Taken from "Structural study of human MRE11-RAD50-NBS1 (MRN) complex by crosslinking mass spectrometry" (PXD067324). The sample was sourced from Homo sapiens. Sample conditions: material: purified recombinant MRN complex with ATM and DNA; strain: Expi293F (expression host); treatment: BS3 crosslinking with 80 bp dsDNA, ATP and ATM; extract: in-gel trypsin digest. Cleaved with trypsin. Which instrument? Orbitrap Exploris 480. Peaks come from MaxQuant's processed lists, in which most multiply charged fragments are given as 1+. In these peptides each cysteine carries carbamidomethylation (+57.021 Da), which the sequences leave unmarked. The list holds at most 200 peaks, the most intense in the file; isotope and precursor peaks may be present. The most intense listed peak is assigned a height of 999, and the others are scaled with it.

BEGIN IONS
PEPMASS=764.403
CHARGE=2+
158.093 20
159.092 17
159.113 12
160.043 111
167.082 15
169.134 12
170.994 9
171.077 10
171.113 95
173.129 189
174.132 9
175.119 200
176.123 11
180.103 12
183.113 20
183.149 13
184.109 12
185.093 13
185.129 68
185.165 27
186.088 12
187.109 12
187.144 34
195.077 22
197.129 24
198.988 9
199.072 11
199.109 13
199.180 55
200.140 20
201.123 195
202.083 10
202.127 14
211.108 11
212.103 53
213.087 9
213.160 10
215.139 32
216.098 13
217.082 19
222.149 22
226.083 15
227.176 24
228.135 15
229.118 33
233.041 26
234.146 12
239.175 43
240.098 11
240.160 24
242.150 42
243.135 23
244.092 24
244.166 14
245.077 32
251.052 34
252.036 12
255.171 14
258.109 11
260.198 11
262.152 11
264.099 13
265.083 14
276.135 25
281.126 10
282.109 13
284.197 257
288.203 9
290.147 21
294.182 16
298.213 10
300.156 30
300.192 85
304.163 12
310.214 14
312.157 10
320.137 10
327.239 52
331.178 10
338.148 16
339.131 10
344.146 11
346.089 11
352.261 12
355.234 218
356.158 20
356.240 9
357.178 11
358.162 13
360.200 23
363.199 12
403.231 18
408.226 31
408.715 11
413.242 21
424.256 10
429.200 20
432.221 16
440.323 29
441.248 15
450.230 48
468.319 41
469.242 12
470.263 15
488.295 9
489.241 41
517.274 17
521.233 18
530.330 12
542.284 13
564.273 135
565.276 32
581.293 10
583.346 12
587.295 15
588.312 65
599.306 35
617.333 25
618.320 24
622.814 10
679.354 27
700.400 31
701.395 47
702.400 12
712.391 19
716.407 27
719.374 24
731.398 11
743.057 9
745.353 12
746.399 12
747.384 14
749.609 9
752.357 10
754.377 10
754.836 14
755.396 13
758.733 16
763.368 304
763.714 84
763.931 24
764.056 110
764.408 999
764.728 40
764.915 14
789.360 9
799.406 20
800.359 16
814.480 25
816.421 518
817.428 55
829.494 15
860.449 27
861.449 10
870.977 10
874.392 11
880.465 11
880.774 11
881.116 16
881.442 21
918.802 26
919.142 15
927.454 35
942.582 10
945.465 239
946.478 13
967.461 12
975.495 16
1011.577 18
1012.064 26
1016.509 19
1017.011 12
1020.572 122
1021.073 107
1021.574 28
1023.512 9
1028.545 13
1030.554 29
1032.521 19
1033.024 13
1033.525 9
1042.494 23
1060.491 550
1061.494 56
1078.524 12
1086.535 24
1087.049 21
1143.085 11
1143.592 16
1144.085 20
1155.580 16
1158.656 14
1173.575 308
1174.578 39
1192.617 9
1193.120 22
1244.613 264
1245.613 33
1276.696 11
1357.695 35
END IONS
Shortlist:
- GIIALDEPTTNLDR (prob. 99%)
Mods: none
Molecular formula: C65H110N18O24
Calculated mass: 1526.7940 Da
Protein match: DNA repair protein RAD50 (RAD50, Q92878)
Position in protein: 1226-1239
Taxon: Homo sapiens
Precursor neutral mass: 1526.791 Da
Peak identities:
mz,ion
175.119,y1
290.147,y2
403.231,y3
517.274,y4
618.320,y5
719.374,y6
816.421,y7
408.715,y7++
945.465,y8
1060.491,y9
1173.575,y10
587.295,y10++
1244.613,y11
622.814,y11++
1357.695,y12
679.354,y12++
171.113,b2
284.197,b3
355.234,b4
468.319,b5
583.346,b6
712.391,b7
158.093,y1-NH3
927.454,y8-H2O
327.239,a4
440.323,a5
755.396,prec-H2O++
764.408,prec++
185.129,IA internal
199.109,PT internal
199.180,II-CO internal
200.140,NL-CO internal
201.123,LD-CO internal
216.098,TN internal
217.082,DE-CO internal
227.176,II internal
228.135,NL internal
229.118,LD internal
245.077,DE internal
298.213,IIA internal
300.156,ALD internal
358.162,LDE internal
413.242,IALD internal
429.200,ALDE internal
176.123,y1 isotope
202.127,LD-CO internal isotope
356.240,b4 isotope
764.915,prec++ isotope
817.428,y7 isotope
1061.494,y9 isotope
1174.578,y10 isotope
1245.613,y11 isotope